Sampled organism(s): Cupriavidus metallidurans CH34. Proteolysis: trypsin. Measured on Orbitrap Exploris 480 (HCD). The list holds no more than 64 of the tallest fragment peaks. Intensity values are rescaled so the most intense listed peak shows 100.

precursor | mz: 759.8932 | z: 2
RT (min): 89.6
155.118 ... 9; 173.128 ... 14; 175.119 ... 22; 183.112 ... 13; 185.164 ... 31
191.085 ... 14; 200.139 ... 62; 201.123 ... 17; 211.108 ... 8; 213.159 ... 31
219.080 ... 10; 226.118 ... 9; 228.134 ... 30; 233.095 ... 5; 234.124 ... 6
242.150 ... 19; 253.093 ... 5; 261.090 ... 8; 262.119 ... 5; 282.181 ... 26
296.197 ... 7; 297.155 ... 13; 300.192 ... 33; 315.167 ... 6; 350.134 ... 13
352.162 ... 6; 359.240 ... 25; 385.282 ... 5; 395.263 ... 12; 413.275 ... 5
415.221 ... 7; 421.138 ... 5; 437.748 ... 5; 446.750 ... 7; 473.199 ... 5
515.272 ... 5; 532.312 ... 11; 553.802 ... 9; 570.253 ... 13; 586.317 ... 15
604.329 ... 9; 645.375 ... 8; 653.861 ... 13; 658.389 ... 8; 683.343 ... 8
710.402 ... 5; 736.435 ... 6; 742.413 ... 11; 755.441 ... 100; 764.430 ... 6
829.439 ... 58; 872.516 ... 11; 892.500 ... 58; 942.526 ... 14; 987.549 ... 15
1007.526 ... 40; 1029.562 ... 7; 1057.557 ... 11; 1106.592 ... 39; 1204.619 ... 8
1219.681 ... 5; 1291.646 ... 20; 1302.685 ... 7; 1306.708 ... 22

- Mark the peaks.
  604.329 -> y5, 829.439 -> y7, 415.221 -> y7(2+), 942.526 -> y8, 1057.557 -> y9, 1204.619 -> y10, 1291.646 -> y11, 228.134 -> b2, 315.167 -> b3, 586.317 -> y5-H2O, 211.108 -> b2-NH3, 297.155 -> b3-H2O, 200.139 -> a2, 350.134 -> SFD internal, 473.199 -> QSEQ internal, 570.253 -> PQSEQ internal

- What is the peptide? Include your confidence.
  {"NLSFDLPQSEQIK": "99%"}
Probable co-eluting peptide: VLSIVDHPALDAIR [z=2] - 175.119 -> y1, 213.159 -> b2, 300.192 -> b3, 359.240 -> y3, 413.275 -> b4, 658.389 -> y6, 755.441 -> y7, 764.430 -> b7, 892.500 -> y8, 1007.526 -> y9, 1106.592 -> y10, 1219.681 -> y11, 1306.708 -> y12